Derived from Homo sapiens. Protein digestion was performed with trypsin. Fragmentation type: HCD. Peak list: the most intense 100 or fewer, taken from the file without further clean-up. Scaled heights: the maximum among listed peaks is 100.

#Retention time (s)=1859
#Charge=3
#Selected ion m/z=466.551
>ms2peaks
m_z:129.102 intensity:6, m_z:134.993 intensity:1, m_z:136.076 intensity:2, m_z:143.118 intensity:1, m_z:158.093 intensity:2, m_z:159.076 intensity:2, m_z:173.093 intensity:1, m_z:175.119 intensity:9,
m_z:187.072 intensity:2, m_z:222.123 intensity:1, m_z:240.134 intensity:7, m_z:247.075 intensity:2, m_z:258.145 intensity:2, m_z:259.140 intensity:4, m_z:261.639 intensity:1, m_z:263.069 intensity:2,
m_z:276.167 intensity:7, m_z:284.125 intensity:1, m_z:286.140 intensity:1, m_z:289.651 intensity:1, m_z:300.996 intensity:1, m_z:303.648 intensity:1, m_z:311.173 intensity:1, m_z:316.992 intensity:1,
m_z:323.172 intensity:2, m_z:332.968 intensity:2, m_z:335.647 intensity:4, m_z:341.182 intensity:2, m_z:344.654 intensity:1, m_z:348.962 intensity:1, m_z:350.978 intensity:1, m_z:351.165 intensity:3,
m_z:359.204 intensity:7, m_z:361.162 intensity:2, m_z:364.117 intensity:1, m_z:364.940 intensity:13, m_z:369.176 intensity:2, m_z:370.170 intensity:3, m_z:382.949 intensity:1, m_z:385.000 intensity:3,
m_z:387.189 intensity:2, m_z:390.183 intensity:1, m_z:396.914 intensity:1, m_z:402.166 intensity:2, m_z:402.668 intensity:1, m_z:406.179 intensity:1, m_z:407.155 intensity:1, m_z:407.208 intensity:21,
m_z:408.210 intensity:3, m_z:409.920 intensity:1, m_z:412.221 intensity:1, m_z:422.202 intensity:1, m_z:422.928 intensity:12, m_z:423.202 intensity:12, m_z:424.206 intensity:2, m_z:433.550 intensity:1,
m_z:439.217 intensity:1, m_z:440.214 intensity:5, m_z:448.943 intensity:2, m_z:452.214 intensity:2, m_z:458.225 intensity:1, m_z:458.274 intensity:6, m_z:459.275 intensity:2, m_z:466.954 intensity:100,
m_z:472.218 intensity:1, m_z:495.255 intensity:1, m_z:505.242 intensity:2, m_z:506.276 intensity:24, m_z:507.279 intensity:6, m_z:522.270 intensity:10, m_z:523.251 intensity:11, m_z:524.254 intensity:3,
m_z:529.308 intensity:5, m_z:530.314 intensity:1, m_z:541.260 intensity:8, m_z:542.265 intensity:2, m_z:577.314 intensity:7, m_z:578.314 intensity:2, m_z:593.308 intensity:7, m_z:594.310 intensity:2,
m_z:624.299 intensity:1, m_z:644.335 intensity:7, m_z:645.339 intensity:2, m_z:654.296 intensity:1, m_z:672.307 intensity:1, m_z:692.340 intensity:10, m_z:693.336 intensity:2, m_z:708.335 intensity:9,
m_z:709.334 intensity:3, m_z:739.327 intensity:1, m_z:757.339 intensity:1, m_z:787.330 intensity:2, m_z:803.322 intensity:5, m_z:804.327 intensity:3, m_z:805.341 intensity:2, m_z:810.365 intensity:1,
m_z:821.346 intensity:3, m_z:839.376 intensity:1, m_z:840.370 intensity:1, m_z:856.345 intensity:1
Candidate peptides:
- EKEATMDAVM[Oxidation]TR	firm
Modifications: oxidation on M10 | Explained intensity: 31% | Bond coverage: 10 of 11 | Source protein: Cilia- and flagella-associated protein 45 (CFAP45, Q9UL16) | Observed mass: 1396.631 Da
Annotated peaks:
423.202: y3+
522.270: y4+
708.335: y6+
175.119: y1+
541.260: b5-H2O+
644.335: y6-CH4SO+
276.167: y2+
359.204: y3-CH4SO+
593.308: y5+
240.134: b2-H2O+
458.274: y4-CH4SO+
529.308: y5-CH4SO+
440.214: b4-H2O+
259.140: y2-NH3+
709.334: y6+ isotope
369.176: b3-H2O+
424.206: y3+ isotope
787.330: b7-H2O+
158.093: y1-NH3+
805.341: b7+
594.310: y5+ isotope
459.275: y4-CH4SO+ isotope
387.189: b3+
258.145: b2+
542.265: b5-H2O+ isotope
645.339: y6-CH4SO+ isotope
505.242: y4-NH3+
530.314: y5-CH4SO+ isotope
261.639: y4++
672.307: b6-H2O+
458.225: b4+
406.179: y3-NH3+
839.376: y7+
286.140: internal DAV